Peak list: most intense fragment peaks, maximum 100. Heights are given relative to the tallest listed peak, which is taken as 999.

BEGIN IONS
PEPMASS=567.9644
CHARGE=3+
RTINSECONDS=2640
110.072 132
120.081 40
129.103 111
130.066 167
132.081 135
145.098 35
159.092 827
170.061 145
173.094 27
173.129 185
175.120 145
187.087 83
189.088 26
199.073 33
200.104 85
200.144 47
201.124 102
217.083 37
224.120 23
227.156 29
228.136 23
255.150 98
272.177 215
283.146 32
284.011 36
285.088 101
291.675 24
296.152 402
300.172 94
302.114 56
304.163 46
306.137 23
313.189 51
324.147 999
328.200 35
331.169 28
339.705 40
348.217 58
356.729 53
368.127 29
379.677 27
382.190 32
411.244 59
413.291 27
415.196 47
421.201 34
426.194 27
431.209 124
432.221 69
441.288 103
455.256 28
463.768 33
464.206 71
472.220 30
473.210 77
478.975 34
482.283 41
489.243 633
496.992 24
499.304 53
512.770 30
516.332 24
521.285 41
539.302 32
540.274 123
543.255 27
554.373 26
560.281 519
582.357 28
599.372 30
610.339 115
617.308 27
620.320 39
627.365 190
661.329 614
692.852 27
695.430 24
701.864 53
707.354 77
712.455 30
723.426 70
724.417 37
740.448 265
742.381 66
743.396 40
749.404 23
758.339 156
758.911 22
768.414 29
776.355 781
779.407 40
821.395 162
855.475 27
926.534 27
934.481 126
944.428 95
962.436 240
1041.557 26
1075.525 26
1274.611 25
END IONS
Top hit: (+43.01)-TIKLQIWDTAGQER
How sure: 90%
Modified residues: carbamylation on the N-terminus; Theoretical neutral mass: 1700.8846 Da; Precursor mass error: -7.8 ppm; Share of listed intensity explained: 46%; Cleavages seen: 9 of 13; Measured neutral mass: 1700.871 Da; Order taken from the database: T1-Q5
Peak assignments:
y1	175.120
y2	304.163
y3	432.221
y4	489.243
y5	560.281
y6	661.329
y6(2+)	331.169
y7	776.355
y8	962.436
y9	1075.525
b8(2+)	521.285
y3-17	415.196
y4-17	472.220
y5-17	543.255
y7-18	758.339
y7-18(2+)	379.677
y8-18	944.428
y8-17(2+)	473.210
int. TA-28	145.098
int. TA	173.094
int. DT-28	189.088
int. DT-18	199.073
int. DT	217.083
int. IW-28	272.177
int. IW	300.172
int. WD	302.114
immonium W	159.092

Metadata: Biological source: Homo sapiens. The peptides result from digestion with trypsin. Fragmentation method: HCD.